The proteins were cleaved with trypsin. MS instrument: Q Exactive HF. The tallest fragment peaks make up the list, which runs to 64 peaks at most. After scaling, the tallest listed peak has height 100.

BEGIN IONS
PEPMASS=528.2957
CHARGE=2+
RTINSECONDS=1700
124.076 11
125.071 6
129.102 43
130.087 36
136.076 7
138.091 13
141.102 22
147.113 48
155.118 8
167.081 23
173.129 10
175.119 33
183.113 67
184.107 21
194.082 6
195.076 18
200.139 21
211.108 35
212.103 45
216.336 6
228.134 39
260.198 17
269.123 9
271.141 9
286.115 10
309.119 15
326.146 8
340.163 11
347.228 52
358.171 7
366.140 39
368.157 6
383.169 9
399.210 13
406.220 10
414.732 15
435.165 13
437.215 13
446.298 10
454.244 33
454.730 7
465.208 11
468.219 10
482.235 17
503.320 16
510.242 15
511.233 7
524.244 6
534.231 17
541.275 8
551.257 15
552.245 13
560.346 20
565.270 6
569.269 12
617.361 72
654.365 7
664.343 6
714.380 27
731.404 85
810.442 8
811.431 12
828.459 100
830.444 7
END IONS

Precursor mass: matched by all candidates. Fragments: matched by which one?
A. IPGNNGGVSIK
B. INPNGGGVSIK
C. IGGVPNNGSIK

The answer is B. b and y ions matched to peaks: 6 for A, 11 for B and 6 for C.

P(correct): 0.99
Peaks accounted for: 147.113 y1, 260.198 y2, 347.228 y3, 446.298 y4, 503.320 y5, 560.346 y6, 617.361 y7, 731.404 y8, 828.459 y9, 414.732 y9++, 228.134 b2, 129.102 y1-H2O, 130.087 y1-NH3, 714.380 y8-NH3, 810.442 y9-H2O, 811.431 y9-NH3, 406.220 y9-NH3++, 211.108 b2-NH3, 200.139 a2, 184.107 int(NP-CO), 212.103 int(NP), 269.123 int(PNG), 271.141 int(GGGV), 286.115 int(NGGG), 326.146 int(NPN), 383.169 int(NPNG), 482.235 int(PNGGGV)